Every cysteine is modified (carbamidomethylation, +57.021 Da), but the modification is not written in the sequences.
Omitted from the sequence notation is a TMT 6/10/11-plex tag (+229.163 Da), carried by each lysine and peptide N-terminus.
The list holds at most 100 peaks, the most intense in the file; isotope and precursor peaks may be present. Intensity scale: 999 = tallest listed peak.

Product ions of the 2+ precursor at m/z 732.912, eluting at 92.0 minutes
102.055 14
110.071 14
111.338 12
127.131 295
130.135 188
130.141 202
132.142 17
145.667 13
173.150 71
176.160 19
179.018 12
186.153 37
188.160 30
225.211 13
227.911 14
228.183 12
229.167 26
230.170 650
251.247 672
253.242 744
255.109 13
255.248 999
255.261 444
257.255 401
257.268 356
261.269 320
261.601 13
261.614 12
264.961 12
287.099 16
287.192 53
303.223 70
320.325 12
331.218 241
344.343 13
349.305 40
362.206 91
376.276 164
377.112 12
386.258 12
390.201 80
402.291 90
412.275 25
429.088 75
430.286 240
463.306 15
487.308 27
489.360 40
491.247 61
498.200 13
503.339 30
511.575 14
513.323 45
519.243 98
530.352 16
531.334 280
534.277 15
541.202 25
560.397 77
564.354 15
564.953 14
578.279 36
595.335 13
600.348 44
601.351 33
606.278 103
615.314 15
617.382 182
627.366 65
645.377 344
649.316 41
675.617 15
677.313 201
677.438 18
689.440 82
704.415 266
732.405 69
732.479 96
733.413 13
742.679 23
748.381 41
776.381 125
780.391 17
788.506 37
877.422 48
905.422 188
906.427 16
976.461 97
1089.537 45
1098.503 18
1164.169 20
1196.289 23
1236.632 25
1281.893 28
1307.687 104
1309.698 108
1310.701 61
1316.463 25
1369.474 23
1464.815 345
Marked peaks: 376.276 y1 +K, 489.360 y2 +L, 560.397 y3 +A, 689.440 y4 +E, 788.506 y5 +V, 390.201 b1 +C, 519.243 b2 +E, 606.278 b3 +S, 677.313 b4 +A, 776.381 b5 +V, 905.422 b6 +E, 976.461 b7 +A, 1089.537 b8 +L, 362.206 a1, 491.247 a2, 578.279 a3, 649.316 a4, 748.381 a5, 1464.815 p, 102.055 imm(E), 230.170 intact tag, 127.131 reporter ion, 130.135 reporter ion, 130.141 reporter ion, 906.427 b6 iso1
Peptide candidates: {"CESAVEALK": 0.99}
Chemical formula: C57[13C]8H111N13[15N]2O20S; Intensity explained: 31%; Bond coverage: 8 of 8; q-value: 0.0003; Stretches of unproven order: none

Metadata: Biological source: Cyprinodon variegatus. Sample conditions: run type: fraction series; material: liver; sex: male; TMT mix: 5 ethinyl estradiol 100 ng/L pools and 5 solvent control (DMSO) pools; time: 7 days exposure. The proteins underwent trypsin digestion. The instrument was LTQ Orbitrap Elite.